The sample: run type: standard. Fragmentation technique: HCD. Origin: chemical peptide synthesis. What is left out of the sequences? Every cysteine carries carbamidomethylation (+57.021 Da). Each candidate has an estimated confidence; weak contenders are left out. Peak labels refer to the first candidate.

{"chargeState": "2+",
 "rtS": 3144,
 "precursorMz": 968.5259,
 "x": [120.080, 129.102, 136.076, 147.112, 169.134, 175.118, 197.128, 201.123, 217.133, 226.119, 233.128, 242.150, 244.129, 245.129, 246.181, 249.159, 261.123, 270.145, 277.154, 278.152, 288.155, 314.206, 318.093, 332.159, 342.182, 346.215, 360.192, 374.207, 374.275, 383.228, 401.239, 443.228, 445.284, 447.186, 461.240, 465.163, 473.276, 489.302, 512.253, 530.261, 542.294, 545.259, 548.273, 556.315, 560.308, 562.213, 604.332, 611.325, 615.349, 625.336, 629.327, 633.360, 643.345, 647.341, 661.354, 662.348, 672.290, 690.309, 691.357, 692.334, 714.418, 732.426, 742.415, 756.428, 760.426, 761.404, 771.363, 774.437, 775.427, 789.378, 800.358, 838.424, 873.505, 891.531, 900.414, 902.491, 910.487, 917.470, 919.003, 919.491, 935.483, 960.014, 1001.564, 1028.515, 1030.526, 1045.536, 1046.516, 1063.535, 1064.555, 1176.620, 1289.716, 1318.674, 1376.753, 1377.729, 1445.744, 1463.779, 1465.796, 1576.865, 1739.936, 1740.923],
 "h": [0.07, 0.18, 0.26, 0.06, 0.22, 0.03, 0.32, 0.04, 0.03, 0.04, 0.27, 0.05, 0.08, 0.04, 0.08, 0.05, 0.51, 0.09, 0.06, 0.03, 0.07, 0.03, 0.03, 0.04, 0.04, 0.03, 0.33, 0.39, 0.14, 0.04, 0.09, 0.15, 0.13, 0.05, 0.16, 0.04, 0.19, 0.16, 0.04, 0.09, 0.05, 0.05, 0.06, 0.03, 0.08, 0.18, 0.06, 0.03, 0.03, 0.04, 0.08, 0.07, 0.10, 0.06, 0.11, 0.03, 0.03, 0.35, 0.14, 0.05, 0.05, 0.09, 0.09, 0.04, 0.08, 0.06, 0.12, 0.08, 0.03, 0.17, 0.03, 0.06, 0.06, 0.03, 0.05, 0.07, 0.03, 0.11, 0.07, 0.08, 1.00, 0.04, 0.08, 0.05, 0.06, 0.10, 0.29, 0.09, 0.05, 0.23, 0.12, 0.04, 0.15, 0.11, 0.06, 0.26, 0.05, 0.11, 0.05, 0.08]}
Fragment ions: y1 (147.112), y2 (246.181), y3 (374.275), y4 (489.302), y5 (604.332), y6 (691.357), y7 (838.424), y8 (935.483), y9 (1063.535), y10 (1176.620), y11 (1289.716), y12 (1376.753), y13 (1463.779), y14 (1576.865), y15 (1739.936), y16^2 (919.003), b2 (197.128), b3 (360.192), b4 (473.276), b5 (560.308), b6 (647.341), b7 (760.426), b8 (873.505), b9 (1001.564), y1-H2O (129.102), y8-H2O (917.470), y9-H2O (1045.536), y9-NH3 (1046.516), y13-H2O (1445.744), y16-NH3^2 (910.487), b3-H2O (342.182), b5-H2O (542.294), b6-H2O (629.327), b7-H2O (742.415), a2 (169.134), a4 (445.284), a7 (732.426), prec-NH3^2 (960.014), internal LS (201.123), internal PF-CO (217.133), internal QP (226.119), internal PY-CO (233.128), internal LQ (242.150), internal DK (244.129), internal PF (245.129), internal YL-CO (249.159), internal PY (261.123), internal LSS-H2O (270.145), internal YL (277.154), internal LSS (288.155), internal SLL (314.206), internal SDD (318.093), internal PFS (332.159), internal PYL (374.207), internal LSSL (401.239), internal PFSD (447.186), internal PYLS (461.240), internal FSDD (465.163), internal PYLSS (548.273), internal PFSDD (562.213), internal PYLSSL (661.354), internal PFSDDK (690.309), imm. F (120.080), imm. Y (136.076)
Peptide matches:
#1 VPYLSSLLQPFSDDKVK (high)
Modifications: none
Theoretical neutral mass: 1935.0353 Da
Intensity explained: 80%
Cleavages seen: 16 of 16
Residues the ladder does not order: none